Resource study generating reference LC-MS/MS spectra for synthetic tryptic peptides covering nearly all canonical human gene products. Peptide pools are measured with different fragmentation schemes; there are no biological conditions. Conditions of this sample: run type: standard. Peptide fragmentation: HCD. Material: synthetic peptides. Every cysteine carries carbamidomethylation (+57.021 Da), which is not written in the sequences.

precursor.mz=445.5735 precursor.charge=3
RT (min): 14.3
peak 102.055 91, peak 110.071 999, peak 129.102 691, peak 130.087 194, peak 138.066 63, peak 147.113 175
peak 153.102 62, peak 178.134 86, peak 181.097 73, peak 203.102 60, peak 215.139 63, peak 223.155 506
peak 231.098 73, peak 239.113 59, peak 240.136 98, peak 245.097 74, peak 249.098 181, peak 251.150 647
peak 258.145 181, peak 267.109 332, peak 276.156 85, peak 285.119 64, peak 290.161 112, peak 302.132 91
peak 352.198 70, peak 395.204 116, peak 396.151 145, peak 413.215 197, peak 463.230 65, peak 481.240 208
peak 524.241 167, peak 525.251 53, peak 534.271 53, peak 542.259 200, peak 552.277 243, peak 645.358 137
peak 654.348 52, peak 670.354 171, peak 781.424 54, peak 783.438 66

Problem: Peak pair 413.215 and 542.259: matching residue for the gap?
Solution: The difference is 129.044, which corresponds to glutamate (E), residue mass 129.043.

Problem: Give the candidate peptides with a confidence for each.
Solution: HLTEALKEHEK - firm

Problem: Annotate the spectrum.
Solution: 102.055 -> Imm-E; 110.071 -> Imm-H; 129.102 -> y1-H2O; 130.087 -> y1-NH3; 147.113 -> y1; 203.102 -> int TE-CO; 215.139 -> int LT; 223.155 -> a2; 231.098 -> int TE; 239.113 -> int EH-CO; 249.098 -> int EH-H2O; 251.150 -> b2; 258.145 -> y2-H2O; 267.109 -> int EH; 276.156 -> y2; 302.132 -> int TEA; 352.198 -> b3; 395.204 -> y3-H2O; 396.151 -> int EHE; 413.215 -> y3; 463.230 -> b4-H2O; 481.240 -> b4; 534.271 -> b5-H2O; 542.259 -> y4; 552.277 -> b5; 670.354 -> y5; 783.438 -> y6

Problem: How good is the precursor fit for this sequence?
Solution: From the calculated m/z, 445.5736, an error of -0.3 ppm follows.

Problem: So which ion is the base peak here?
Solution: The ion at m/z 110.071 is Imm-H, corresponding to the immonium ion of histidine.